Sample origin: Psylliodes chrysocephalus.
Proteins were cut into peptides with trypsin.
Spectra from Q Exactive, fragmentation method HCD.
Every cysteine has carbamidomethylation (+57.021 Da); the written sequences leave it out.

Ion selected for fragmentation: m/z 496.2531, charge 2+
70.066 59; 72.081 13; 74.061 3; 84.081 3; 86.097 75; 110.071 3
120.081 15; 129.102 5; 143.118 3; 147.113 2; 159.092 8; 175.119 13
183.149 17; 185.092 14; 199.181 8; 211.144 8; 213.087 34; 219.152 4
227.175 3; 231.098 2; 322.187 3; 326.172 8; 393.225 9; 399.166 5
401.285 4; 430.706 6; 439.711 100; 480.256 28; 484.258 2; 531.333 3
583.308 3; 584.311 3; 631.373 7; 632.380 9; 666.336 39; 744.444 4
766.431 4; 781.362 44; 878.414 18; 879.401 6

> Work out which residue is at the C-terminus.
Arginine, symbol R.

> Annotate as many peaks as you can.
175.119 y1, 322.187 y2, 393.225 y3, 480.256 y4, 666.336 y5, 781.362 y6, 878.414 y7, 439.711 y7++, 211.144 b2, 326.172 b3, 430.706 y7-H2O++, 183.149 a2, 185.092 internal-PD-CO, 213.087 internal-PD, 399.166 internal-PDW, 70.066 imm(P), 86.097 imm(L/I), 120.081 imm(F), 159.092 imm(W)

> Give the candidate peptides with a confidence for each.
LPDWSAFR
Confidence in the match: 0.99